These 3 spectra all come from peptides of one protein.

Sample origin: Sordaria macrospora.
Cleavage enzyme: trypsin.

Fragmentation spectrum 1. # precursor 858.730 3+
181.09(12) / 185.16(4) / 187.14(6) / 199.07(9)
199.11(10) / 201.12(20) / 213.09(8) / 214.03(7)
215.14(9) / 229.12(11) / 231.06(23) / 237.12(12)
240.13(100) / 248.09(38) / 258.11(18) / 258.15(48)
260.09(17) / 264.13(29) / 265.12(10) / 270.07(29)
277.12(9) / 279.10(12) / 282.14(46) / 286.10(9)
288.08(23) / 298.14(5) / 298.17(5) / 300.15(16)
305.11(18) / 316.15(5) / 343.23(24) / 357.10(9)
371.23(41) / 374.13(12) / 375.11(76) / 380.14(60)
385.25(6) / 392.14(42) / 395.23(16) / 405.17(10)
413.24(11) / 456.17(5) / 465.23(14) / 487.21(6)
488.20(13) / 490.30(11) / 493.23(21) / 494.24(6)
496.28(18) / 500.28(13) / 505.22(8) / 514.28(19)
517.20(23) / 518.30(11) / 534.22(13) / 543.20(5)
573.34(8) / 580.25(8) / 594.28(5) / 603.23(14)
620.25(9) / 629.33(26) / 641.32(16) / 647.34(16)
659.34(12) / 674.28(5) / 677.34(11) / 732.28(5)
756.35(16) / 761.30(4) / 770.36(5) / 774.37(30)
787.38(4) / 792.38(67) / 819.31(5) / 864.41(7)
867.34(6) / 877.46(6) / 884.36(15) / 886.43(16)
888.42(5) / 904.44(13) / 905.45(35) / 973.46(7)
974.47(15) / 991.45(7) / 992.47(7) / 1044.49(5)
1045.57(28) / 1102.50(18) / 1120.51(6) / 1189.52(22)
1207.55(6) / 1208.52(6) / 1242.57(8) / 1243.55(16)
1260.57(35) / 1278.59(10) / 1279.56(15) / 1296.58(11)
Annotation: 240.13 -> b3-H2O, 375.11 -> y4-NH3, 380.14 -> internal TYD, 258.15 -> b3, 282.14 -> internal PTT-H2O, 392.14 -> y4, 371.23 -> b4, 248.09 -> y2, 1260.57 -> b12-H2O, 629.33 -> b6-H2O, 343.23 -> a4, 288.08 -> y3-NH3, 231.06 -> y2-NH3, 1189.52 -> b11-H2O, 493.23 -> internal ITYD, 201.12 -> internal TV, 514.28 -> internal PTTIT, 1102.50 -> b10-H2O, 305.11 -> y3, 258.11 -> internal EQ, 300.15 -> internal PTT, 647.34 -> b6, 886.43 -> b8-H2O, 1279.56 -> y12-NH3, 884.36 -> y8, 974.47 -> b9-NH3, 603.23 -> y6-NH3, 904.44 -> b8, 500.28 -> b5-H2O, 488.20 -> y5-NH3, 534.22 -> internal FEQE, 237.12 -> internal TY-CO, 279.10 -> internal YD, 374.13 -> y4-H2O, 490.30 -> a5, 413.24 -> internal PTTI, 229.12 -> internal DI, 518.30 -> b5, 1296.58 -> y12, 199.11 -> internal PT, 265.12 -> internal TY, 405.17 -> internal FEQ, 1278.59 -> b12, 215.14 -> internal TI, 277.12 -> internal FE, 620.25 -> y6, 505.22 -> y5, 973.46 -> b9-H2O, 1207.55 -> b11, 867.34 -> y8-NH3, 187.14 -> internal TI-CO, 1120.51 -> b10, 487.21 -> y5-H2O, 316.15 -> internal DIS, 298.14 -> internal DIS-H2O
Peptide call: GTVIFEQESESAPTTITYDISGND 99%

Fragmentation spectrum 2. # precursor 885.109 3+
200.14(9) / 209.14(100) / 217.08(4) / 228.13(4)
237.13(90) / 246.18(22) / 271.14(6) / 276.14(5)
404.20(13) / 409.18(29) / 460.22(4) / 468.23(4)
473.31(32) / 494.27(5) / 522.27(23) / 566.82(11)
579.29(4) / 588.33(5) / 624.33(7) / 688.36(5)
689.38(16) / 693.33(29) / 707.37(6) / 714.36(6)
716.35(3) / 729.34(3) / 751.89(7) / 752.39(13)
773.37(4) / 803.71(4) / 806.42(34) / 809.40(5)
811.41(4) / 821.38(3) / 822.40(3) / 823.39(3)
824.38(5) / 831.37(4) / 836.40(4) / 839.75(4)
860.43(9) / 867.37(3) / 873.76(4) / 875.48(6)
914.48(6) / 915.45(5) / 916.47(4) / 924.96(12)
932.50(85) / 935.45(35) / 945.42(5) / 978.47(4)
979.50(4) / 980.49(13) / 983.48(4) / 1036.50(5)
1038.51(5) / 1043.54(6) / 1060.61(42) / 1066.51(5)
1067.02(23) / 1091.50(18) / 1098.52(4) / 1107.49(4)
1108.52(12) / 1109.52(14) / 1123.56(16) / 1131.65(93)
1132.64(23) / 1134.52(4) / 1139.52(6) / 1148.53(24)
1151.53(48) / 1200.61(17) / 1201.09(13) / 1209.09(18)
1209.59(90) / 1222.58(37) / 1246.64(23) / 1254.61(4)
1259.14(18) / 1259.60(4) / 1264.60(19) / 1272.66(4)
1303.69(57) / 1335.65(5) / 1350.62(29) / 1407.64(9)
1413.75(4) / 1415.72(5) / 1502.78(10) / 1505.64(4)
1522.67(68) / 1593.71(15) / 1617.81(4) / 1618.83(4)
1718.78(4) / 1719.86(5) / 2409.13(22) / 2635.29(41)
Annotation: 209.14 -> a2, 1131.65 -> y11, 237.13 -> b2, 932.50 -> y9, 1522.67 -> b15, 1303.69 -> y13, 1151.53 -> b11, 1060.61 -> y10, 1222.58 -> b12, 935.45 -> b9, 806.42 -> b8, 473.31 -> y4, 409.18 -> b4, 693.33 -> b7, 1350.62 -> b13, 522.27 -> b5, 246.18 -> y2, 1209.09 -> y24++, 689.38 -> y6, 1593.71 -> b16, 1502.78 -> y15, 1407.64 -> b14, 200.14 -> internal AK, 751.89 -> y15++, 914.48 -> y9-H2O, 1139.52 -> b23-NH3++, 707.37 -> y14-H2O++, 875.48 -> y8, 494.27 -> a5, 1036.50 -> b10, 276.14 -> b3-H2O, 915.45 -> y18-H2O++, 1066.51 -> y21++, 809.40 -> y16++, 588.33 -> y5, 1617.81 -> y16, 1505.64 -> b15-NH3, 217.08 -> internal TD, 1134.52 -> b11-NH3, 228.13 -> internal NL, 579.29 -> b6, 468.23 -> b9++, 1413.75 -> y14-H2O
Peptide call: HVGDLGNLETDAQGN[Deamidated]AKGSVTDNLVK 98%

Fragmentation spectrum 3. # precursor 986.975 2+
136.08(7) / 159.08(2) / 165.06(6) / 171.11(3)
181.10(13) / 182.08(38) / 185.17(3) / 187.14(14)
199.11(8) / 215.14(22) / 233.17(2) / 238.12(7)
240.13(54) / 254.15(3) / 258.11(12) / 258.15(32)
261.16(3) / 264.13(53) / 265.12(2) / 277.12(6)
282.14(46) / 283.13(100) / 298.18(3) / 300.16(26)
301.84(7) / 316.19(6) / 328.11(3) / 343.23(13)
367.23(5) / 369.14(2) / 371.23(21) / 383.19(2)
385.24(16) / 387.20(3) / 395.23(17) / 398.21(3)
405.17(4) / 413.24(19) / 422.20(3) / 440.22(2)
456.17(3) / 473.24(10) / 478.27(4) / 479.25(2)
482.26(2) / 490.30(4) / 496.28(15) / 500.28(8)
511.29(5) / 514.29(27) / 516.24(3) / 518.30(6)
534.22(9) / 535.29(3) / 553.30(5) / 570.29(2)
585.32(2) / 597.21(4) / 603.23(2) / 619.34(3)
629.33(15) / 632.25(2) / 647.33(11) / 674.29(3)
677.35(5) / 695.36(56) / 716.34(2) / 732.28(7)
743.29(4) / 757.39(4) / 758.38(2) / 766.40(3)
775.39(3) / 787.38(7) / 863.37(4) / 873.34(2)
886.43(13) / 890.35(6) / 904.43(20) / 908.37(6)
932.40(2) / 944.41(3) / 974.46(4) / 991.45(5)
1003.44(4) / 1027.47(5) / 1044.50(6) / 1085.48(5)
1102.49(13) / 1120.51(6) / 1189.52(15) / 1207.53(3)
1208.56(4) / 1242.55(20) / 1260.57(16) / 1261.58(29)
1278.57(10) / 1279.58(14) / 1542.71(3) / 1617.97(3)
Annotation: 283.13 -> y2, 695.36 -> y6, 240.13 -> b3-H2O, 282.14 -> internal PTT-H2O, 182.08 -> y1, 258.15 -> b3, 1261.58 -> b12-NH3, 514.29 -> internal PTTIT, 300.16 -> internal PTT, 215.14 -> internal TI, 371.23 -> b4, 904.43 -> b8, 413.24 -> internal PTTI, 1260.57 -> b12-H2O, 629.33 -> b6-H2O, 1189.52 -> b11-H2O, 187.14 -> internal TI-CO, 343.23 -> a4, 886.43 -> b8-H2O, 1102.49 -> b10-H2O, 181.10 -> internal PT-H2O, 647.33 -> b6, 1278.57 -> b12, 199.11 -> internal PT, 500.28 -> b5-H2O, 136.08 -> immonium Y, 316.19 -> internal TTI, 518.30 -> b5, 277.12 -> internal FE, 1120.51 -> b10, 991.45 -> b9, 677.35 -> y6-H2O, 405.17 -> internal FEQ, 490.30 -> a5, 757.39 -> b7-H2O, 974.46 -> b9-NH3, 619.34 -> a6, 1207.53 -> b11, 261.16 -> internal IF, 171.11 -> internal PT-CO, 775.39 -> b7, 298.18 -> internal TTI-H2O, 766.40 -> y7, 159.08 -> b2, 479.25 -> y4-H2O, 265.12 -> y2-H2O, 758.38 -> b7-NH3
Peptide call: GTVIFEQESESAPTTITY 99%

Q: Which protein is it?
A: Superoxide dismutase [Cu-Zn] (SMACR_05035, A0A8S9A5J0).

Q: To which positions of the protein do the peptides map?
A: GTVIFEQESESAPTTITY (16-33), GTVIFEQESESAPTTITYDISGND (16-39), HVGDLGNLETDAQGNAKGSVTDNLVK (81-106).

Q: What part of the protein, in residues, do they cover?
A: The coverage comes to 50 of 154 residues, or 32%.